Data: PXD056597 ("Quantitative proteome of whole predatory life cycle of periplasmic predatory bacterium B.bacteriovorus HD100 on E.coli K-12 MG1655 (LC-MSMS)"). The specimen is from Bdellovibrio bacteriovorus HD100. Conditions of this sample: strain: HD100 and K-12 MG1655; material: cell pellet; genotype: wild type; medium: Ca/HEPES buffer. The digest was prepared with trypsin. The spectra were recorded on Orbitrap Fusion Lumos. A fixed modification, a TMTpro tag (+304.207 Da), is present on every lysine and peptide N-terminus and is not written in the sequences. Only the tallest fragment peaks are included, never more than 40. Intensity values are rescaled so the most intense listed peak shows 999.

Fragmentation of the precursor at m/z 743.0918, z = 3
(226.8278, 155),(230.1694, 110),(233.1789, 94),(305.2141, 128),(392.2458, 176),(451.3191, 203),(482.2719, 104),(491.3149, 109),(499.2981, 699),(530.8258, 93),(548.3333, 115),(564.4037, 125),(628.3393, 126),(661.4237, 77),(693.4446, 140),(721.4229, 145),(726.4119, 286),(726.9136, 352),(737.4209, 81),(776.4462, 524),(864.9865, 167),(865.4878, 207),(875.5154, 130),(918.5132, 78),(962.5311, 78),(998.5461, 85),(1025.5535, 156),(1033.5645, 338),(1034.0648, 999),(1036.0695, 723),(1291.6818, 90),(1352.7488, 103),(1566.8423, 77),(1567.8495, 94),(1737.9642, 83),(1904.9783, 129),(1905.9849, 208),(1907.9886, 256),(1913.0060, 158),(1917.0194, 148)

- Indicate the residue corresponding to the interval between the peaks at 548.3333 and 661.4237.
  The gap equals 113.0904 and corresponds to leucine or isoleucine (L/I), which has a residue mass of 113.0841.

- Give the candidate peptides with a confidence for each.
  #1 SVGLDVYEKEPLNR (confidence 0.99)

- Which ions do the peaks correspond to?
  499.30 → y4+
628.34 → y5+ +E
530.83 → y6++ +K
1352.75 → y8+ +YE
726.41 → y9++ +V
1566.84 → y10+ +D
918.51 → y13++ +VGL
392.25 → b1+ +S
491.31 → b2+ +V
548.33 → b3+ +G
661.42 → b4+ +L
776.45 → b5+ +D
875.52 → b6+ +V
864.99 → b10++
482.27 → y4-NH3+
737.42 → precursor-NH3+++
305.21 → intact tag
726.91 → y9++ 13C
865.49 → b10++ 13C
1567.85 → y10+ 13C